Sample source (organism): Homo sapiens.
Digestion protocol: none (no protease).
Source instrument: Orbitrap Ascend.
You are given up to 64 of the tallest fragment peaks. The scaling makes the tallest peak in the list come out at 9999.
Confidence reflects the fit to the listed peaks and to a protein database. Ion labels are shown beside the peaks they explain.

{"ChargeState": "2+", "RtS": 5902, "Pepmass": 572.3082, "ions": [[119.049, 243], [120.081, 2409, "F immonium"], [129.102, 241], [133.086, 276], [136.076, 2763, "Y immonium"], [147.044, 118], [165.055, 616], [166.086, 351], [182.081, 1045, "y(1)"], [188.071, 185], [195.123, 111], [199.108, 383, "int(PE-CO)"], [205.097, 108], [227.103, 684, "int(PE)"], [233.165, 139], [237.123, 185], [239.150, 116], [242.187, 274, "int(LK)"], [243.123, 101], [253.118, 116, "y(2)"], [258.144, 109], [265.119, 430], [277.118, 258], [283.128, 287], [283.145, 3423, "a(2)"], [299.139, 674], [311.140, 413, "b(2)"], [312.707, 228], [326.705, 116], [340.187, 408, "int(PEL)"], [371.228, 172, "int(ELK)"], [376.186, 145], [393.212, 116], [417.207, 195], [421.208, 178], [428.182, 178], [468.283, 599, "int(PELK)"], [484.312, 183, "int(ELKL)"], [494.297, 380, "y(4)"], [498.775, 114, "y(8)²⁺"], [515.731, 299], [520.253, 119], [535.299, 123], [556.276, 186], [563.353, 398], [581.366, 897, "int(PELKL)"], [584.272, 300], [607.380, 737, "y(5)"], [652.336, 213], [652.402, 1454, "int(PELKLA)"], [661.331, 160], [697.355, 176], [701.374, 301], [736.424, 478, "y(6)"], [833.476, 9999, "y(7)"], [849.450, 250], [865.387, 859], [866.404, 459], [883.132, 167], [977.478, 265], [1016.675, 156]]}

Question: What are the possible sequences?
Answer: FYPELKLAY (0.99)

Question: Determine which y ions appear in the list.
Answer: y1, y2, y4, y5, y6, y7 and y8.